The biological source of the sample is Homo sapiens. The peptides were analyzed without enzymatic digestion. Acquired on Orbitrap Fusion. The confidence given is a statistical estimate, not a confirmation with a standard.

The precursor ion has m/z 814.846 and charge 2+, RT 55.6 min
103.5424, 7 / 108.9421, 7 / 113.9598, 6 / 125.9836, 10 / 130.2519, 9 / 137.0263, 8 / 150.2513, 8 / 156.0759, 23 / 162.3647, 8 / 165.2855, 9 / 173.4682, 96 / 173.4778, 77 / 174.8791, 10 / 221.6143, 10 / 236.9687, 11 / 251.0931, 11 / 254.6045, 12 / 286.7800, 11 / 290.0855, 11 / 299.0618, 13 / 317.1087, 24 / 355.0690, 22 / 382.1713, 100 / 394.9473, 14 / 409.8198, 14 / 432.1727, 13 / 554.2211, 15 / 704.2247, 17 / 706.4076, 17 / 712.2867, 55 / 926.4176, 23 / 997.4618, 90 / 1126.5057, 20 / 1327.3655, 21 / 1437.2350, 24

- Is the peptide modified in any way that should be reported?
  No modifications to list.

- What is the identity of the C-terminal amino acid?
  Residue: histidine (H).

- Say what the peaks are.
  156.0759 y1 | 317.1087 b3 | 382.1713 y3 | 554.2211 y5 | 712.2867 y7 | 926.4176 y9 | 997.4618 y10 | 1126.5057 y11

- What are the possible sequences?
  - SDNWEAITGTGDPEH, almost certain, 99%

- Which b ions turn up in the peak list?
  b3.

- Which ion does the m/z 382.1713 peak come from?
  m/z 382.1713 is assigned as y3, that is, the last 3 residues (PEH), charge 1+.

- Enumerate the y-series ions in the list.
  y1, y3, y5, y7, y9, y10 and y11.

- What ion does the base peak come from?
  Ion y3 is the peak at m/z 382.1713: the last 3 residues (PEH), charge 1+.